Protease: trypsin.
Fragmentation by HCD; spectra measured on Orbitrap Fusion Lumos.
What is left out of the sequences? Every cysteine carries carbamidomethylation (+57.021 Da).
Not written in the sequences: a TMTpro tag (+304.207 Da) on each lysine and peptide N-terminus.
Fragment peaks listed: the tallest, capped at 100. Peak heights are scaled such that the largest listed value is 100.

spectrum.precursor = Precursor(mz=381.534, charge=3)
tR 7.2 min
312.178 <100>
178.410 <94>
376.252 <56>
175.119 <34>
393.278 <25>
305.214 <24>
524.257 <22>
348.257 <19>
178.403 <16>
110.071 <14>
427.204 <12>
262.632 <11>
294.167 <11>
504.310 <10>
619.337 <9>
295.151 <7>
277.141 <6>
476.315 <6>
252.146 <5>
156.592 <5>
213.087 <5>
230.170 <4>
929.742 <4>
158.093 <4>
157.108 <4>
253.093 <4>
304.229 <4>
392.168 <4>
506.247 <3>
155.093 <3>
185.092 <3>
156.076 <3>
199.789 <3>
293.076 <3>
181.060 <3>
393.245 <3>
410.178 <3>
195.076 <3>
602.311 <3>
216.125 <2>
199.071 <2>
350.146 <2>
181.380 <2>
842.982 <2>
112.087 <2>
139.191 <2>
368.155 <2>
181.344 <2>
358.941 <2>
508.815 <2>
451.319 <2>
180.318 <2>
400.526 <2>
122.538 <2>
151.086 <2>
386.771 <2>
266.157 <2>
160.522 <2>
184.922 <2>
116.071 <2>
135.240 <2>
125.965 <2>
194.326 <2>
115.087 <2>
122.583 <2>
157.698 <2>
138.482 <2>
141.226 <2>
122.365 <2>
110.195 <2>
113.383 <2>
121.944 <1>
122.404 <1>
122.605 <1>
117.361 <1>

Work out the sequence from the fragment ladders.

Since the precursor at m/z 381.534 has charge 3+, its neutral mass is 1141.580 Da.

Series: y; read from: C-terminus; start: water plus a proton (19.018):
y1 175.119: +156.101 = R
y2 312.178: +137.059 = H
y3 427.204: +115.026 = D
y4 524.257: +97.053 = P
Spacing between the final y ion and MH+: 618.33 = a gap that fits Q + W, after taking off the terminal +304.21 (order open)

From a start of one proton (1.007), the b ions read from the N-terminal end:
b1 376.252: +375.245 = A with the terminal +304.21
b2 504.310: +128.058 = Q
b3 619.337: +115.027 = D

It matches AQDPDHR, which is 1141.580 Da by calculation.

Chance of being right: 0.99
Assigned peaks: H immonium at 110.071; R-NH3 immonium at 112.087; y2^2 at 156.592; y1-H2O at 157.108; y1-NH3 at 158.093; y1 at 175.119; int(DP-CO) at 185.092; int(DP) at 213.087; int(DH) at 253.093; y4^2 at 262.632; y2-H2O at 294.167; y2-NH3 at 295.151; whole tag at 305.214; y2 at 312.178; a1 at 348.257; int(PDH) at 350.146; b1 at 376.252; y3-NH3 at 410.178; y3 at 427.204; a2 at 476.315; b2 at 504.310; y4-H2O at 506.247; y4 at 524.257; b3-NH3 at 602.311; b3 at 619.337